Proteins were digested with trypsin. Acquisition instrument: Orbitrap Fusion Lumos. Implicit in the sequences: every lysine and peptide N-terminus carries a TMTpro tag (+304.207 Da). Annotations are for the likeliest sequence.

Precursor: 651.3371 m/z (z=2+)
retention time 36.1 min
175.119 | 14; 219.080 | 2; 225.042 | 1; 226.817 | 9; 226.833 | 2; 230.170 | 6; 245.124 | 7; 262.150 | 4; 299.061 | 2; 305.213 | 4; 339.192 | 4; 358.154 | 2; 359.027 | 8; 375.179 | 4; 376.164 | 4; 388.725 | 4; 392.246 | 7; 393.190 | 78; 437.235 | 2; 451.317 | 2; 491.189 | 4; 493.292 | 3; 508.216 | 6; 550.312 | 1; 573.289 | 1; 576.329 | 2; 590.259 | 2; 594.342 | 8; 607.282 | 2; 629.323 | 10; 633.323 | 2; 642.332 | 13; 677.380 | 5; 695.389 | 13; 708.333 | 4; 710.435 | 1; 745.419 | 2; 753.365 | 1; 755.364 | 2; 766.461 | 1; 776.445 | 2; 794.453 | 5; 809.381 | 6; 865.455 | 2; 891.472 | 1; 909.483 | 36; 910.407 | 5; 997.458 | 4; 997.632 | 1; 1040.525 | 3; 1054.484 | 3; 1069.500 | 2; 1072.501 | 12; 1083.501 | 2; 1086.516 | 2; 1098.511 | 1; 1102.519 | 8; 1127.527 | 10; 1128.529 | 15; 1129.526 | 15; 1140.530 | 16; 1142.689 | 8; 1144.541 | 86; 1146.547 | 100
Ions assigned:
mz,ion
175.12,y1 +R
262.15,y2 +S
393.19,y3 +M
508.22,y4 +D
607.28,y5 +V
708.33,y6 +T
809.38,y7 +T
392.25,b1 +S
493.29,b2 +T
594.34,b3 +T
695.39,b4 +T
794.45,b5 +V
909.48,b6 +D
1040.53,b7 +M
245.12,y2-NH3
375.18,y3-H2O
376.16,y3-NH3
491.19,y4-NH3
590.26,y5-NH3
576.33,b3-H2O
677.38,b4-H2O
776.45,b5-H2O
891.47,b6-H2O
766.46,a5
642.33,prec-H2O++
305.21,whole tag
Peptide: STTTVDMSR
Probability: 99%
Other possibilities: -
Chemical formula: C46[13C]7H93N13[15N]2O20S; Monoisotopic mass: 1300.6618 Da; Matched intensity: 40%; Backbone bonds with an ion: 8 of 8; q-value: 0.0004; Measured neutral mass: 1300.660 Da